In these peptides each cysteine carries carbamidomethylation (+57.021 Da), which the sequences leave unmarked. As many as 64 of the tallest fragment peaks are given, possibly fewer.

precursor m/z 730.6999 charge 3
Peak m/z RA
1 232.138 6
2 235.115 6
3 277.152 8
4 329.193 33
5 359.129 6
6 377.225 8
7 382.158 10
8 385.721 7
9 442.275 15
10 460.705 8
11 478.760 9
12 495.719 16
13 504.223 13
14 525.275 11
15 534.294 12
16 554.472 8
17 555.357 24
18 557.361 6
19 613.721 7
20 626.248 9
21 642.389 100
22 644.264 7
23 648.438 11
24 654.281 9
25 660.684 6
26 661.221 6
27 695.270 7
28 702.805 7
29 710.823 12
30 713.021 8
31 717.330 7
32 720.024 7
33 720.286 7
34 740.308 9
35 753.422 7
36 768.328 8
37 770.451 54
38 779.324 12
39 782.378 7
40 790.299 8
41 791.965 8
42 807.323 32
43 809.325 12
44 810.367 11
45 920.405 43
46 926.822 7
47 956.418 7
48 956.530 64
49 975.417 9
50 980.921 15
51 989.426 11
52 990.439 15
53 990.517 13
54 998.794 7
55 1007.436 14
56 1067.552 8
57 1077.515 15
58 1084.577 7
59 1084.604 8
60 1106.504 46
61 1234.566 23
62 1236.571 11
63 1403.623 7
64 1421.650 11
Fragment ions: 232.138 (y2 +GR); 329.193 (y3 +P); 442.275 (y4 +I); 555.357 (y5 +I); 642.389 (y6 +S); 770.451 (y7 +Q); 385.721 (y7^2+); 956.530 (y8 +W); 478.760 (y8^2+); 1084.577 (y9 +Q); 644.264 (b5); 807.323 (b6 +Y); 920.405 (b7 +I); 460.705 (b7^2+); 1007.436 (b8 +S); 504.223 (b8^2+); 1106.504 (b9 +V); 1234.566 (b10 +Q); 710.823 (b11^2+ +W); 753.422 (y7-NH3); 1067.552 (y9-NH3); 626.248 (b5-H2O); 790.299 (b6-NH3); 989.426 (b8-H2O); 1403.623 (b11-NH3); 779.324 (a6); 277.152 (int(YI))
Suggested sequence: EDRDQYISVQWQSIIPGR, 99%
Modifications: none
Formula: C96H148N28O31
Calculated mass: 2189.0865 Da
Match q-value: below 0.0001
From protein: Metalloendopeptidase (LOC116060343, A0A8C9YBH1)
Measured neutral mass: 2189.078 Da

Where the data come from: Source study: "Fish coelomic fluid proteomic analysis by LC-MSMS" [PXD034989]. Proteins were proteolysed with trypsin. What were the spectra measured on? timsTOF Pro.